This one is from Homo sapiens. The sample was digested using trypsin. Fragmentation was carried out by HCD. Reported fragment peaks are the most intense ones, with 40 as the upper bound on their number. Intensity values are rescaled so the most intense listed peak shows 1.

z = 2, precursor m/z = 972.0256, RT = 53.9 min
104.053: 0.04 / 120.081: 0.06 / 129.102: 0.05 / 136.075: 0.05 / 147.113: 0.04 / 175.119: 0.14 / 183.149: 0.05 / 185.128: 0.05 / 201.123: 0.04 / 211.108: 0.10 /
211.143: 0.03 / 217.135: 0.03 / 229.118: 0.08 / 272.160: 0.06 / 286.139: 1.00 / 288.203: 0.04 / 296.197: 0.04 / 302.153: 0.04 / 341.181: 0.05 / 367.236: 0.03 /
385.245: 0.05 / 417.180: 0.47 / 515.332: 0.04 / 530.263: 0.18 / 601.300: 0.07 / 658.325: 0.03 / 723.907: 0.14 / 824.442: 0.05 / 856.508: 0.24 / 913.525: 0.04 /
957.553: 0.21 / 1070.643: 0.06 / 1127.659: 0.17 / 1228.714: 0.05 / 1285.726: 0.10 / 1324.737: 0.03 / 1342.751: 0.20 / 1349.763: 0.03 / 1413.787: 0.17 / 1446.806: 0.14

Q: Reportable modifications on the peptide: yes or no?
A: Yes, it carries acetylation on the N-terminus.

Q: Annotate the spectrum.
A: 175.119 -> y1 +R; 288.203 -> y2 +I; 515.332 -> y4 +QV; 856.508 -> y7 +PML; 957.553 -> y8 +T; 1070.643 -> y9 +I; 1127.659 -> y10 +G; 1228.714 -> y11 +T; 1285.726 -> y12 +G; 1342.751 -> y13 +G; 1413.787 -> y14 +A; 229.118 -> b2 +[+42.0106]-SV; 286.139 -> b3 +G; 417.180 -> b4 +M; 530.263 -> b5 +I; 601.300 -> b6 +A; 658.325 -> b7 +G; 1324.737 -> y13-18; 211.108 -> b2-18; 201.123 -> a2; 185.128 -> int IA; 272.160 -> int TGI; 302.153 -> int GMI; 104.053 -> Imm-M

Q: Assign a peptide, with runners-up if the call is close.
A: [+42.0106]-SVGMIAGGTGITPMLQVIR
Assignment confidence: 99%
Probably co-isolated: LSLALPPLTLTPFPGPGPR [z=2] - 385.245 -> b4; 824.442 -> y8; 1349.763 -> y13; 1446.806 -> y14